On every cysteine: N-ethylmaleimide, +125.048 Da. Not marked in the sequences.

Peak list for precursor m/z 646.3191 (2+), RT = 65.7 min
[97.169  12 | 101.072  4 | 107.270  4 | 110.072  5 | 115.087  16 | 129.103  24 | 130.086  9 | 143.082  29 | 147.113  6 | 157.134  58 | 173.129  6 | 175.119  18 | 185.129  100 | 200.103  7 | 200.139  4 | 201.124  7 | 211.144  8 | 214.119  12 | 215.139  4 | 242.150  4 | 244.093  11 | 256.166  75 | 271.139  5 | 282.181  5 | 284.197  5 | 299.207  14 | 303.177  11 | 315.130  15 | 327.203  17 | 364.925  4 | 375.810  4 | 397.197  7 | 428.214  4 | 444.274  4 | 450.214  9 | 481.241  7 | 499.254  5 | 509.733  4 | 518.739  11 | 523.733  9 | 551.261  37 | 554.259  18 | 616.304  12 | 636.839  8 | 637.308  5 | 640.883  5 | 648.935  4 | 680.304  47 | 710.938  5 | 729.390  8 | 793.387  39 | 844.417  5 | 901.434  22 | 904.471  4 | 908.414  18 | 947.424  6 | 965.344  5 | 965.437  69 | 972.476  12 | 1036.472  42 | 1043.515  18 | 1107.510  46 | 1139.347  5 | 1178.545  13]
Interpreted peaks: 101.072: Imm-Q, 115.087: AA-CO internal, 143.082: AA internal, 157.134: a2, 175.119: y1, 185.129: b2, 200.103: AAG internal, 214.119: AAA internal, 244.093: AGD internal, 256.166: b3, 271.139: AAAG internal, 299.207: a4, 303.177: y2, 315.130: AAGD internal, 327.203: b4, 397.197: y6++, 450.214: y3, 481.241: b6-H2O, 499.254: b6, 509.733: y9-H2O++, 518.739: y9++, 551.261: y4, 554.259: y10++, 616.304: y5-CH4SO, 637.308: p-H2O++, 680.304: y5, 729.390: y6-CH4SO, 793.387: y6, 844.417: y7-CH4SO, 901.434: y8-CH4SO, 908.414: y7, 947.424: y8-H2O, 965.437: y8, 972.476: y9-CH4SO, 1036.472: y9, 1043.515: y10-CH4SO, 1107.510: y10, 1178.545: y11
Peptide call: IAAAGDLETM[Oxidation]QR
ID confidence: near certain, 99%
Formula: C52H90N16O20S; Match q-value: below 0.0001; From protein: Leucine-rich PPR motif-containing protein, mitochondrial (bsf, Q9VJ86); Taxon: Drosophila melanogaster; Measured neutral mass: 1290.624 Da

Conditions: Sample origin: Drosophila melanogaster. Sample details: strain: S2R+; material: cells; genotype: control knockdown (lacZ dsRNA). Digestion: trypsin. MS instrument: Q Exactive Plus | fragmentation: HCD.